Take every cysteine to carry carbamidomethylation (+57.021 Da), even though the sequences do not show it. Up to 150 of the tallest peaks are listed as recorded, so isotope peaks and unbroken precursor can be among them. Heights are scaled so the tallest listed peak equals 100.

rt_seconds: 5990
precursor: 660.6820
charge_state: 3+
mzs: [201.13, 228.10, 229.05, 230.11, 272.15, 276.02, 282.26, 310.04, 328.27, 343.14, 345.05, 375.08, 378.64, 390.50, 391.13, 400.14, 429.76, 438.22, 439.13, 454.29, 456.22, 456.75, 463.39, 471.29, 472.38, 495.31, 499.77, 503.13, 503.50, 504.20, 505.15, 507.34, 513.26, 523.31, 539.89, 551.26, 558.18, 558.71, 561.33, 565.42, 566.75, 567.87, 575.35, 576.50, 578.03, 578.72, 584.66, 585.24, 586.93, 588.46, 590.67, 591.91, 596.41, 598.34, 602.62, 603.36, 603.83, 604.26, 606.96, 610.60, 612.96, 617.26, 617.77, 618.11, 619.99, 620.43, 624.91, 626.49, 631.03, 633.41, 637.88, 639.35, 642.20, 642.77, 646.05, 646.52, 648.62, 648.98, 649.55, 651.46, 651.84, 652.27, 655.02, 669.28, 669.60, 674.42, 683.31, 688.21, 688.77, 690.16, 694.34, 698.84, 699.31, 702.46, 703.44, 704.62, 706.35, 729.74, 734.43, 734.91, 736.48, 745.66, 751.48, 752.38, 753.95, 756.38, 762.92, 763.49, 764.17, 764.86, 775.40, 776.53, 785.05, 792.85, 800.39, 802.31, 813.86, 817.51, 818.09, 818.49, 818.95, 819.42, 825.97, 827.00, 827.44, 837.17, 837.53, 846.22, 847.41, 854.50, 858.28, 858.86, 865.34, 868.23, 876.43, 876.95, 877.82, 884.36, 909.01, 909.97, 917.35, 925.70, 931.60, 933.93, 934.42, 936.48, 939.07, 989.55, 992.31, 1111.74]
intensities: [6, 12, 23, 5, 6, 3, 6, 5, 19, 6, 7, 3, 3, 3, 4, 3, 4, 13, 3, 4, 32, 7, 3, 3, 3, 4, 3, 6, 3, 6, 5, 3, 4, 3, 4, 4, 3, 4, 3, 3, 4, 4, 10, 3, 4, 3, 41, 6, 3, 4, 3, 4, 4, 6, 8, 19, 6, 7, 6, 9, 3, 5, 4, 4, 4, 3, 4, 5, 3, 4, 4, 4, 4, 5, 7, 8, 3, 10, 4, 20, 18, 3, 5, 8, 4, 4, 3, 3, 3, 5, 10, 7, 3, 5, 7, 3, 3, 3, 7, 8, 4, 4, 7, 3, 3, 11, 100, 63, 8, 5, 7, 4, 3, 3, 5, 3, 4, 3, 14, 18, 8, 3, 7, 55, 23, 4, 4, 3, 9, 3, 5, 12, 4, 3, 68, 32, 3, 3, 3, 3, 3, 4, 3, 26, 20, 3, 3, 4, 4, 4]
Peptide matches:
- IDVQGADVEALLSAGSHVAK	0.98
PTMs: none | Error: -4.1 ppm | Bond coverage: 9 of 19 | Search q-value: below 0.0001 | Protein match: Methyltransferase FkbM domain-containing protein (AB1Y20_012437, A0AB34IIR3) | Neutral mass: 1979.024 Da | Order not shown by the fragments: A6-L12, G15-S16, H17-K20
Ions assigned: 229.05 [b2] | 328.27 [b3] | 438.22 [b4-H2O] | 439.13 [b4-H2O isotope] | 454.29 [y4] | 456.22 [b4] | 513.26 [b5] | 584.66 [y18+++] | 598.34 [y6] | 651.46 [y7-H2O] | 669.28 [y7] | 756.38 [y8] | 762.92 [y16++] | 818.09 [y17-H2O++] | 827.00 [y17++] | 876.43 [y18++] | 933.93 [y19++]

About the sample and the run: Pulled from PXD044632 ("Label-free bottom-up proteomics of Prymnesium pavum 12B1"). Source species: Prymnesium parvum. Conditions of this sample: strain: 12B1; material: lyophilized cell pellet; extract: tryptic peptides (urea/SDS lysate). Enzymatic digestion was performed using trypsin. Instrument: Orbitrap Fusion, CID. MS2 resolution: low (0.5 m/z tolerance).